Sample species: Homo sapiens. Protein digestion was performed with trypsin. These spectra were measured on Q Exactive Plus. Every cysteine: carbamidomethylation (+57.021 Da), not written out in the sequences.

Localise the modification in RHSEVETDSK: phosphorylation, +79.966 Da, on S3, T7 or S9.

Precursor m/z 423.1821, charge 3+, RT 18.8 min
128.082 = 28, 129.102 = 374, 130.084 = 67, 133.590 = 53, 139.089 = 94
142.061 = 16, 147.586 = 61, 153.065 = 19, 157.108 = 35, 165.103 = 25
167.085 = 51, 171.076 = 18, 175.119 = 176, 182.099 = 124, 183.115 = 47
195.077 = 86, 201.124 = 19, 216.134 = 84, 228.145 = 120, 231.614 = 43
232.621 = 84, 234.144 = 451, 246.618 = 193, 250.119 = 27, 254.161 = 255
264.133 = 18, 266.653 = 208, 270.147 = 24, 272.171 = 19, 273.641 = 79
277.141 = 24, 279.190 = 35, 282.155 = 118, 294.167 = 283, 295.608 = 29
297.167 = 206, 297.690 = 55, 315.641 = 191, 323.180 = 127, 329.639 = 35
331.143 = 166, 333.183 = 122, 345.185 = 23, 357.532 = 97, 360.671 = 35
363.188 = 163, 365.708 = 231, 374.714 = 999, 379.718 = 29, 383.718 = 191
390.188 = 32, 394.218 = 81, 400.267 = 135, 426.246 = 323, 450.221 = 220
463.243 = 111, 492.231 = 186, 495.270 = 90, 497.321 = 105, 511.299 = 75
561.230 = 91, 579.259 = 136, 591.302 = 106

Placement on S3 fits b4(2+) at 295.608, y4 at 450.221 and y5 at 579.259; placement on T7 does not. The ion evidence from y2 at 234.144, y4 at 450.221 and y5 at 579.259 matches a modified S3 and not a modification on S9. The location is S3: RHS(ph)EVETDSK.

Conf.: 99%
Annotated peaks: {"234.144": "y2", "129.102": "y1-H2O", "294.167": "b2", "450.221": "y4", "246.618": "b4-H3PO4(2+)", "492.231": "b4-H3PO4", "363.188": "b3-H3PO4", "579.259": "y5", "182.099": "b3-H3PO4(2+)", "591.302": "b5-H3PO4", "216.134": "y2-H2O", "130.084": "y1-NH3", "147.586": "b2(2+)", "360.671": "b6-H3PO4(2+)", "295.608": "b4(2+)", "277.141": "b2-NH3"}